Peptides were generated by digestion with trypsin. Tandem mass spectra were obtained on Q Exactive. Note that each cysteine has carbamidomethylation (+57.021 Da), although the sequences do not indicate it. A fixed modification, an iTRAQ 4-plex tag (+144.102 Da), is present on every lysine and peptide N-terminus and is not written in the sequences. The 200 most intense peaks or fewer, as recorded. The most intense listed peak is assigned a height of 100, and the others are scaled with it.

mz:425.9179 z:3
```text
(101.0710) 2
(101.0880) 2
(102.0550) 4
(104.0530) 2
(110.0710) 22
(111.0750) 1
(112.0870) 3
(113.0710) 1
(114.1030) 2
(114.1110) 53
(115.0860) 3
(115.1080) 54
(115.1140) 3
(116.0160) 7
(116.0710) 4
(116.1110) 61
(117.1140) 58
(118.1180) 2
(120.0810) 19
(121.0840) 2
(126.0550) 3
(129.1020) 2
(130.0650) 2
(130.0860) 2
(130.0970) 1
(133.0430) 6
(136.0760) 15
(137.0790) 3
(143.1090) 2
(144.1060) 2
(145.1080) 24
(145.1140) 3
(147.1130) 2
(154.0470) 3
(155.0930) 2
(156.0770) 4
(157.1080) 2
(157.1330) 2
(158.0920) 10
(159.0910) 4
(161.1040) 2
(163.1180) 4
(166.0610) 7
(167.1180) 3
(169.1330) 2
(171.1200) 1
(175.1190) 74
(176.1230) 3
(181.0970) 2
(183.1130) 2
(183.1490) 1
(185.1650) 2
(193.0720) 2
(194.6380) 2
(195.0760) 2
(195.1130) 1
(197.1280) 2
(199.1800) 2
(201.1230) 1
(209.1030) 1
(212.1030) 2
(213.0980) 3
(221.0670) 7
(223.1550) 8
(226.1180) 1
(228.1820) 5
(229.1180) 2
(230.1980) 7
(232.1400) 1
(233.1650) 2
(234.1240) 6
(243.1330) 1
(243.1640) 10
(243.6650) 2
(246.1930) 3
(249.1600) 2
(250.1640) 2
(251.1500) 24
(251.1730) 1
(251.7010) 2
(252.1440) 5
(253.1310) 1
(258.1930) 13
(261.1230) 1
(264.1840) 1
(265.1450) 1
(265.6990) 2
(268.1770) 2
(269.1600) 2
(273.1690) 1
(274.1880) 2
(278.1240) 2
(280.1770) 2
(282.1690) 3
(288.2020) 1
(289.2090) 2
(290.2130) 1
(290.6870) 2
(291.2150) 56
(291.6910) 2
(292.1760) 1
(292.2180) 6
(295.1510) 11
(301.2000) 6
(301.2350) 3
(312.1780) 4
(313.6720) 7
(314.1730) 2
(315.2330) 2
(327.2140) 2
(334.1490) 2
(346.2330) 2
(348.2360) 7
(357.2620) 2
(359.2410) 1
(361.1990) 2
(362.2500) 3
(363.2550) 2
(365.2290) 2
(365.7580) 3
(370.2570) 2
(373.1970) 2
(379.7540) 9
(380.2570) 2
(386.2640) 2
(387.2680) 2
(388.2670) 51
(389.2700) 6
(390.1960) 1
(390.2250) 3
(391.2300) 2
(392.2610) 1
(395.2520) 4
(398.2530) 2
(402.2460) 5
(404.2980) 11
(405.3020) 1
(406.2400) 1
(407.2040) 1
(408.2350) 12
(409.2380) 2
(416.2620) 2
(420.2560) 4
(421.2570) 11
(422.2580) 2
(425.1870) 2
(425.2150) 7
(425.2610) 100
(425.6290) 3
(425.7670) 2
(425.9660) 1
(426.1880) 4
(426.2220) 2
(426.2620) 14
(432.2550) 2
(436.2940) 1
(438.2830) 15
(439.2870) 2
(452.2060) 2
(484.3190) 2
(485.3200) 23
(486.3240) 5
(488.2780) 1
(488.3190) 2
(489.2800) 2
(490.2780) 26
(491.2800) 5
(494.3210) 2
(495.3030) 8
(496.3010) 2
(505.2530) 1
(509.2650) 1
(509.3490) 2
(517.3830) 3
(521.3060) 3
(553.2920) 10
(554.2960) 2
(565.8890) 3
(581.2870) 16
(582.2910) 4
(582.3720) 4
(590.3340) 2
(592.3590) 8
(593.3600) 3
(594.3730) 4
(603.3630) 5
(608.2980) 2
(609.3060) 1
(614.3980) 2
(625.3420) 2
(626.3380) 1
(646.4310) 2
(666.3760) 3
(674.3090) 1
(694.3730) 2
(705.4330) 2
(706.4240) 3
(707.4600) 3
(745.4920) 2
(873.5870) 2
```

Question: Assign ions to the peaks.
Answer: 116.1110 = tag reporter; 117.1140 = tag reporter; 291.2150 = y1+; 115.1080 = tag reporter; 114.1110 = tag reporter; 388.2670 = y2+; 145.1080 = whole tag; 485.3200 = y3+; 581.2870 = b3+; 136.0760 = imm(Y); 258.1930 = b1+; 421.2570 = b2+; 553.2920 = a3+; 243.1640 = y3++; 230.1980 = a1+; 348.2360 = y5++; 292.2180 = y1+ isotope; 389.2700 = y2+ isotope; 133.0430 = imm(C(cam)); 486.3240 = y3+ isotope; 582.2910 = b3+ isotope; 582.3720 = y4+; 115.1140 = tag reporter; 137.0790 = imm(Y) isotope; 666.3760 = a4+; 694.3730 = b4+; 554.2960 = a3+ isotope; 422.2580 = b2+ isotope; 243.6650 = y3++ isotope; 291.6910 = y4++; 118.1180 = tag reporter isotope; 370.2570 = y2-H2O+; 114.1030 = tag reporter; 274.1880 = y1-NH3+; 194.6380 = y2++

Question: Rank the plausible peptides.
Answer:
1. IYCLPPPK | 99%

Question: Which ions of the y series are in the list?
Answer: y1, y2, y3, y4 and y5.

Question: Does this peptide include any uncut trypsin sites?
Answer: No, none.